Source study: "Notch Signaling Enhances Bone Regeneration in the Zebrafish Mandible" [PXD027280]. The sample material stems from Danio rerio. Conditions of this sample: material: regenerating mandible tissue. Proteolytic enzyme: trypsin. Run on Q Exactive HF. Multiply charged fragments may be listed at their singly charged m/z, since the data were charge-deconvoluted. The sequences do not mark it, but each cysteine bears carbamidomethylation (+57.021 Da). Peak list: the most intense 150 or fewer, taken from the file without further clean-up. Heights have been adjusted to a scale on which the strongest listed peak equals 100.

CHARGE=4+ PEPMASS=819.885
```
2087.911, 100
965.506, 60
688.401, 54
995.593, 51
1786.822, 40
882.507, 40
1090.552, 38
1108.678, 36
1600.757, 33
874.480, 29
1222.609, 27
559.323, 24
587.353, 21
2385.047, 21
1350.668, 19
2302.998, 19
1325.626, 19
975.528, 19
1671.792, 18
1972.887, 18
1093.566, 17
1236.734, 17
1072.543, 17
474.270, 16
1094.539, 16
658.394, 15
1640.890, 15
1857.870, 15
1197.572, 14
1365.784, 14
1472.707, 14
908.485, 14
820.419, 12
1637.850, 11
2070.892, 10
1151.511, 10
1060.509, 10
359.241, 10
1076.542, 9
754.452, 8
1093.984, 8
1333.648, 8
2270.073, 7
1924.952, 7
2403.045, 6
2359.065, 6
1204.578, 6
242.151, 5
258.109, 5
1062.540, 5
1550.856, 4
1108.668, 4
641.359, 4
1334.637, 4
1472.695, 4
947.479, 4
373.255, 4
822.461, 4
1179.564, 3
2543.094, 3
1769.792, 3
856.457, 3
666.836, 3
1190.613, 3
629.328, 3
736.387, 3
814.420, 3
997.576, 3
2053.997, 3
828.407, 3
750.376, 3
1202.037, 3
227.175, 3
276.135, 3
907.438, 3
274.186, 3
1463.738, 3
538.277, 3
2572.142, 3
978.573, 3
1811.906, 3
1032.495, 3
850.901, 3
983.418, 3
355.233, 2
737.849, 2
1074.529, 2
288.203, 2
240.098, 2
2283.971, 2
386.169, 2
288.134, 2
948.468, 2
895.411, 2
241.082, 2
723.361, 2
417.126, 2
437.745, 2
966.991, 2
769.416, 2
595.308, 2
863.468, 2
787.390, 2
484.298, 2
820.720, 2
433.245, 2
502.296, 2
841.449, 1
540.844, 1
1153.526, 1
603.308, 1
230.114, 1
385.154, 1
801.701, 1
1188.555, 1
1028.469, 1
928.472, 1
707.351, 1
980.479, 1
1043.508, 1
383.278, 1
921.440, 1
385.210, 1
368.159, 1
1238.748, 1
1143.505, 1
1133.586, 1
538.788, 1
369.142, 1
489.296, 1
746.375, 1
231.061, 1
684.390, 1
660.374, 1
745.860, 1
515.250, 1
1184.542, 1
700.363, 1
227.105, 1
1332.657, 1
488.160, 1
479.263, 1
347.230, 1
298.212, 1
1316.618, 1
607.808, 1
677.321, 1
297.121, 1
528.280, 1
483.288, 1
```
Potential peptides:
1. TRLEEACSLHQFQADADDVDTWTLDALR (confidence 0.99)
Modified residues: only the fixed ones; Formula: C139H214N40O50S; Calculated mass: 3275.5153 Da; Bonds covered: 20 of 27; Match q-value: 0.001; Source protein: Spectrin beta chain (sptbn1, A0AB13A3L2); Precursor neutral mass: 3275.511 Da; Residues the ladder does not order: T1-E5, C7-L9, L27-R28
Peak annotations:
- int. DD, 231.061
- int. ADA, 258.109
- int. QF, 276.135
- int. TW, 288.134
- y2, 288.203
- y3, 359.241
- int. QADA, 386.169
- int. DADD, 417.126
- y7^2, 437.745
- y4, 474.270
- y8-H2O^2, 479.263
- int. RLEE, 528.280
- y5, 587.353
- y10^2, 595.308
- b5, 629.328
- y6, 688.401
- b6, 700.363
- y13^2, 745.860
- b21^3, 801.701
- y7-H2O, 856.457
- y7, 874.480
- y8, 975.528
- b9, 1060.509
- y9-H2O, 1072.543
- y9, 1090.552
- b19^2, 1093.984
- b20^2, 1151.511
- b10-H2O, 1179.564
- b10, 1197.572
- b21^2, 1202.037
- b11, 1325.626
- b12, 1472.695
- y13-H2O, 1472.707
- b13, 1600.757
- b14, 1671.792
- b15-NH3, 1769.792
- b15, 1786.822
- b16, 1857.870
- b17, 1972.887
- b18-NH3, 2070.892
- b18, 2087.911
- b20-H2O, 2283.971
- b21-H2O, 2385.047
- b21, 2403.045
- b22-NH3, 2572.142